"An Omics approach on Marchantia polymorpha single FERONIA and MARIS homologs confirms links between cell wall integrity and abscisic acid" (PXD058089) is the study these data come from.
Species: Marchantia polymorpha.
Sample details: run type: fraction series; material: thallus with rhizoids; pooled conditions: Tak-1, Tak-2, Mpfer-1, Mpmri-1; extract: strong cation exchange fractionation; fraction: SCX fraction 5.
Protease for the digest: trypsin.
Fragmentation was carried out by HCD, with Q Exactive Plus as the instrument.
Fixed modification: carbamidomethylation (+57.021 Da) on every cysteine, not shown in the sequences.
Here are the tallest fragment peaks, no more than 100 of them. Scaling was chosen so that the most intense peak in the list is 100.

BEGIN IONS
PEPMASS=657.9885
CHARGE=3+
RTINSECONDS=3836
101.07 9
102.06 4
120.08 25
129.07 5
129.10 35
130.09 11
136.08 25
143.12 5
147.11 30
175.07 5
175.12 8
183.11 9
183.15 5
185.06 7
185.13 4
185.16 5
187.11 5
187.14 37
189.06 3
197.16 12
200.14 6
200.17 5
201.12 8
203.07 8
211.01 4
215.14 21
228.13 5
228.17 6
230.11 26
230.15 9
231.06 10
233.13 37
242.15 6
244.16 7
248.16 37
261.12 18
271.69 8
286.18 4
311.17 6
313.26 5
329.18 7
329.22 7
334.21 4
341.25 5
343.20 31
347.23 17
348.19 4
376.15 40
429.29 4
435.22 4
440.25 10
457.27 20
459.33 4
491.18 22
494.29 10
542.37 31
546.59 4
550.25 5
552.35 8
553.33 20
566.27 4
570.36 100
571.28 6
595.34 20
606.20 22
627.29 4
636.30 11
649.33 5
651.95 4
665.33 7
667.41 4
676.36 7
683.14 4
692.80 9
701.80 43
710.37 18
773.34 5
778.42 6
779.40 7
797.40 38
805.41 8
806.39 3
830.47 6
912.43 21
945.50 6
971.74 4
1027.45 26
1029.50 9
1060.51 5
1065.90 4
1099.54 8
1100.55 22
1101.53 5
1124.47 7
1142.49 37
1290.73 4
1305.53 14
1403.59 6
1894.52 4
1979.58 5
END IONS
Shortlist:
  KVTQIPYDDDSDTFVTK [99%]
Precursor error: -1.8 ppm; Bonds covered: 15 of 16; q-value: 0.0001; Order not fixed by the main ion series: K1-V2
Peaks accounted for: 101.07 Imm-Q, 120.08 Imm-F, 129.10 y1-18, 130.09 y1-17, 136.08 Imm-Y, 147.11 y1, 175.07 DS-28 internal, 183.11 VT-18 internal, 185.06 DS-18 internal, 200.17 a2, 201.12 VT internal, 203.07 DS internal, 228.17 b2, 230.11 TQ internal, 230.15 y2-18, 231.06 DD internal, 233.13 PY-28 internal, 242.15 QI internal, 248.16 y2, 261.12 PY internal, 311.17 VTQ-18 internal, 329.18 VTQ internal, 329.22 b3, 334.21 b6^2, 343.20 TQI internal, 347.23 y3, 348.19 TFV internal, 376.15 PYD internal, 440.25 b4-17, 457.27 b4, 491.18 PYDD internal, 494.29 y4, 542.37 a5, 552.35 b5-18, 553.33 b5-17, 570.36 b5, 595.34 y5, 606.20 PYDDD internal, 667.41 b6, 692.80 y12-18^2, 701.80 y12^2, 710.37 y6, 779.40 y7-18, 797.40 y7, 830.47 b7, 912.43 y8, 945.50 b8, 1027.45 y9, 1060.51 b9, 1124.47 y10-18, 1142.49 y10, 1305.53 y11